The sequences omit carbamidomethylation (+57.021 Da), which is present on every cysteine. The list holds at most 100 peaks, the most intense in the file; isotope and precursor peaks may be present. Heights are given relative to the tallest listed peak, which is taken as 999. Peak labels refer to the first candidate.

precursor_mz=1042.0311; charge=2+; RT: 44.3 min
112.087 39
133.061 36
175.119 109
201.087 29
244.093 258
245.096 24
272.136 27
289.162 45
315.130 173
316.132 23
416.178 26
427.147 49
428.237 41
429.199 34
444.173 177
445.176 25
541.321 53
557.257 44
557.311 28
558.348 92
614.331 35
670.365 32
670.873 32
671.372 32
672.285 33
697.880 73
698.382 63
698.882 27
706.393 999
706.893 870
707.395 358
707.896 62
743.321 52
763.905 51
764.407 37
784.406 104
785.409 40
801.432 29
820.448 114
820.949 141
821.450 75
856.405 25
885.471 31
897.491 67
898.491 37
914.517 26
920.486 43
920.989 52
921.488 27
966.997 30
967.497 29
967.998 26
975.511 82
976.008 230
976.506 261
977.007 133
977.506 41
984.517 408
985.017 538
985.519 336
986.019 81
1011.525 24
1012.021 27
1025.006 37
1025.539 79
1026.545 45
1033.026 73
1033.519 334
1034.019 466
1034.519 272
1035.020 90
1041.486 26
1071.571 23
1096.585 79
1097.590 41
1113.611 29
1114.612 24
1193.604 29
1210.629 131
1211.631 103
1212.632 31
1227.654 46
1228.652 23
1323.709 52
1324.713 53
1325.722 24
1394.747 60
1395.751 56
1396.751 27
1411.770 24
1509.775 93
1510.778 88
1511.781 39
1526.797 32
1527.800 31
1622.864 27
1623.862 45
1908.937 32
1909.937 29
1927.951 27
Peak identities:
| m/z | ion |
|---|---|
| 175.119 | y1 |
| 289.162 | y2 |
| 558.348 | y4 |
| 801.432 | y6 |
| 914.517 | y7 |
| 1113.611 | y9 |
| 557.311 | y9++ |
| 1227.654 | y10 |
| 614.331 | y10++ |
| 1411.770 | y12 |
| 706.393 | y12++ |
| 1526.797 | y13 |
| 763.905 | y13++ |
| 820.448 | y14++ |
| 920.486 | y16++ |
| 984.517 | y17++ |
| 244.093 | b2 |
| 315.130 | b3 |
| 444.173 | b4 |
| 557.257 | b5 |
| 672.285 | b6 |
| 743.321 | b7 |
| 856.405 | b8 |
| 1908.937 | b17 |
| 272.136 | y2-NH3 |
| 428.237 | y3-NH3 |
| 541.321 | y4-NH3 |
| 670.365 | y5-NH3 |
| 784.406 | y6-NH3 |
| 897.491 | y7-NH3 |
| 1096.585 | y9-NH3 |
| 1210.629 | y10-NH3 |
| 1323.709 | y11-NH3 |
| 1394.747 | y12-NH3 |
| 697.880 | y12-NH3++ |
| 1509.775 | y13-NH3 |
| 1622.864 | y14-NH3 |
| 975.511 | y17-H2O++ |
| 976.008 | y17-NH3++ |
| 427.147 | b4-NH3 |
| 416.178 | a4 |
| 1033.026 | precursor-H2O++ |
| 1033.519 | precursor-NH3++ |
| 201.087 | internal AE |
| 429.199 | internal AEID |
| 112.087 | imm(R-NH3) |
| 245.096 | b2 iso1 |
| 316.132 | b3 iso1 |
| 445.176 | b4 iso1 |
| 698.382 | y12-NH3++ iso1 |
| 698.882 | y12-NH3++ iso2 |
| 706.893 | y12++ iso1 |
| 707.395 | y12++ iso2 |
| 707.896 | y12++ iso3 |
| 764.407 | y13++ iso1 |
| 785.409 | y6-NH3 iso1 |
| 820.949 | y14++ iso1 |
| 821.450 | y14++ iso2 |
| 898.491 | y7-NH3 iso1 |
| 920.989 | y16++ iso1 |
| 921.488 | y16++ iso2 |
| 976.506 | y17-NH3++ iso1 |
| 977.007 | y17-NH3++ iso2 |
| 977.506 | y17-NH3++ iso3 |
| 985.017 | y17++ iso1 |
| 985.519 | y17++ iso2 |
| 986.019 | y17++ iso3 |
| 1034.019 | precursor-NH3++ iso1 |
| 1034.519 | precursor-NH3++ iso2 |
| 1035.020 | precursor-NH3++ iso3 |
| 1097.590 | y9-NH3 iso1 |
| 1114.612 | y9 iso1 |
| 1211.631 | y10-NH3 iso1 |
| 1212.632 | y10-NH3 iso2 |
| 1228.652 | y10 iso1 |
| 1324.713 | y11-NH3 iso1 |
| 1325.722 | y11-NH3 iso2 |
| 1395.751 | y12-NH3 iso1 |
| 1396.751 | y12-NH3 iso2 |
| 1510.778 | y13-NH3 iso1 |
| 1511.781 | y13-NH3 iso2 |
| 1527.800 | y13 iso1 |
| 1623.862 | y14-NH3 iso1 |
| 1909.937 | b17 iso1 |
Proposed peptide: DQAEIDALNAQINELRNR (99%)
Calculated mass: 2082.0454 Da; Intensity explained: 95%; Bond coverage: 14 of 17

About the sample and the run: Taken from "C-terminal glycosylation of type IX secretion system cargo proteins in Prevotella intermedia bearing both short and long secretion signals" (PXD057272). Organism(s): Prevotella intermedia ATCC 25611 = DSM 20706. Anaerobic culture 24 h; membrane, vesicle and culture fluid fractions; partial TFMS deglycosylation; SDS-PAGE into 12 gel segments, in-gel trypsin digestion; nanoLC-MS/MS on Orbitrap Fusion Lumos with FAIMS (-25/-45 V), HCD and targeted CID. Conditions of this sample: strain: ATCC 25611; medium: brain-heart infusion and tryptic soy broth with hemin, vitamin K and cysteine; time: 24 h growth. The proteins had been digested by trypsin. Measured on Orbitrap Fusion Lumos.